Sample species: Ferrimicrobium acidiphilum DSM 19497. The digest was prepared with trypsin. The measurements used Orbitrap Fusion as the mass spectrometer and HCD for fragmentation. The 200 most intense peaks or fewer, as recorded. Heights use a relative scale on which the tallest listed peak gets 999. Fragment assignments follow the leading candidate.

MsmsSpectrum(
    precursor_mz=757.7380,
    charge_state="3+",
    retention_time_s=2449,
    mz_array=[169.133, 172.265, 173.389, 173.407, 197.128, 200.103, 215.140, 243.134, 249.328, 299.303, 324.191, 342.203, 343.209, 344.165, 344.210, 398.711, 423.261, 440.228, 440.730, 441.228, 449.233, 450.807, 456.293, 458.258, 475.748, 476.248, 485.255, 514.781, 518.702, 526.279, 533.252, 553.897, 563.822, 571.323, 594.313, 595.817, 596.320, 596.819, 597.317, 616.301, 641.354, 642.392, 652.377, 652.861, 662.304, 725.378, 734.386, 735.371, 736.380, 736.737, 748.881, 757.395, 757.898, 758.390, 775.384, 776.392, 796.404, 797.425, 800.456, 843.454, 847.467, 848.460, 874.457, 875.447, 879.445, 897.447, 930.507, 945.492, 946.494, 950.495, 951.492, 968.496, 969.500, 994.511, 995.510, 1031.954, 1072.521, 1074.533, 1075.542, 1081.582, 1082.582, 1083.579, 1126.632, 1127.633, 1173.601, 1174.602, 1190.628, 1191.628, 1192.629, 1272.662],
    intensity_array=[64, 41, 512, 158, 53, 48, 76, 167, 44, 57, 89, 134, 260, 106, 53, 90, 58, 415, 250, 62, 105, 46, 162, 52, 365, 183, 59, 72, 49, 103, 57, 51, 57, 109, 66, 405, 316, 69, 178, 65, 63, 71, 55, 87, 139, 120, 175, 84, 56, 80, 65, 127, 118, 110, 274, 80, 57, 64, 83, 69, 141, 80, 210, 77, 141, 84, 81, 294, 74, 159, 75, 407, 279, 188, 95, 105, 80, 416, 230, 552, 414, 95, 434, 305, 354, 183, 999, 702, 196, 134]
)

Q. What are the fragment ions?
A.
* 343.209 = y3 +PAR
* 456.293 = y4 +I
* 571.323 = y5 +D
* 734.386 = y6 +Y
* 847.467 = y7 +L
* 994.511 = y8 +M(+15.99)
* 1190.628 = y10 +PV
* 595.817 = y10^2
* 526.279 = b5
* 725.378 = b7 +AQ
* 796.404 = b8 +A
* 398.711 = b8^2
* 897.447 = b9 +T
* 449.233 = b9^2
* 968.496 = b10 +A
* 1081.582 = b11 +L
* 930.507 = y8-64
* 1126.632 = y10-64
* 1173.601 = y10-17
* 879.445 = b9-18
* 440.228 = b9-18^2
* 950.495 = b10-18
* 475.748 = b10-18^2
* 169.133 = int PV-28
* 197.128 = int PV
* 200.103 = int AQ
* 344.165 = int PVM(+15.99)
* 344.210 = y3+i
* 440.730 = b9-18^2+i
* 441.228 = b9-18^2+2i
* 476.248 = b10-18^2+i
* 596.320 = y10^2+i
* 596.819 = y10^2+2i
* 951.492 = b10-18+i
* 969.500 = b10+i
* 995.510 = y8+i
* 1082.582 = b11+i
* 1083.579 = b11+2i
* 1127.633 = y10-64+i
* 1174.602 = y10-17+i
* 1191.628 = y10+i
* 1192.629 = y10+2i

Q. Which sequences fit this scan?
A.
1) HFGAIAQATALPVM(+15.99)LYDIPAR 0.99

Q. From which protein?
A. 4-hydroxy-tetrahydrodipicolinate synthase (dapA1, A0A0D8FWS0), residues 119 to 139.

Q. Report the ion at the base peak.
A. The annotation at m/z 1190.628 is y10, which stands for the last 10 residues (PVMLYDIPAR), charge 1+.

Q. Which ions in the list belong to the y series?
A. y3, y4, y5, y6, y7, y8 and y10.